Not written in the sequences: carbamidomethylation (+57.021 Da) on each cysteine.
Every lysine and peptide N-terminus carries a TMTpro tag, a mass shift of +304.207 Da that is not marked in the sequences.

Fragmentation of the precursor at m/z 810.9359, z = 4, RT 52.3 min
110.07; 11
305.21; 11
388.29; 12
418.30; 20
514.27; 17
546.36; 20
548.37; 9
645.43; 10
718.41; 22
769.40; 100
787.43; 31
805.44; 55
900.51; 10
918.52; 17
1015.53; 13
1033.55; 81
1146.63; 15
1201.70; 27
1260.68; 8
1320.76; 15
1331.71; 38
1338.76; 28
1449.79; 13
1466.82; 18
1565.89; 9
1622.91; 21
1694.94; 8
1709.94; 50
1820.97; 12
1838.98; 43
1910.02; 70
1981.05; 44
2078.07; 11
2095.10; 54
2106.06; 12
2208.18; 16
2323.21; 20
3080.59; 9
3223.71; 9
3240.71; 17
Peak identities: 514.27 y5, 769.40 y8, 1201.70 y9, 1338.76 y10, 1466.82 y11, 1565.89 y12, 1622.91 y13, 1709.94 y14, 1838.98 y15, 1910.02 y16, 1981.05 y17, 2095.10 y18, 2208.18 y19, 2323.21 y20, 418.30 b1, 546.36 b2, 718.41 b4, 805.44 b5, 918.52 b6, 1033.55 b7, 1146.63 b8, 1260.68 b9, 1331.71 b10, 1449.79 y11-NH3, 1820.97 y15-H2O, 2078.07 y18-NH3, 787.43 b5-H2O, 900.51 b6-H2O, 1015.53 b7-H2O, 3240.71 precursor, 110.07 imm(H), 305.21 intact tag
Possible identities: {"IQDGSLDLNAAESGVQHKPSAPQGGR": "almost certain, 99%"}
Formula: C125[13C]14H228N38[15N]4O46
Theoretical neutral mass: 3239.7144 Da
Explained intensity: 92%
Cleavages seen: 18 of 25
From protein: Ras-related protein Rab-14 (Rab14, P61107)
Position in protein: 176-201
Neutral mass: 3239.714 Da
Cleavage: one end was not made by the enzyme
Order not fixed by the main ion series: D3-G4, P19-A21, P22-R26

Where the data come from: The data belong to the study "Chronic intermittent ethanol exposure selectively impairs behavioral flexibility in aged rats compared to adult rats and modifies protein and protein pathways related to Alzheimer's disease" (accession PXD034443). Taxonomy: Rattus norvegicus. Conditions of this sample: material: hippocampus; time: young adult (8 weeks old at start); tmt mix: ethanol gavage and water gavage rats; fraction: 22. The sample was digested using trypsin. These spectra were measured on Q Exactive HF.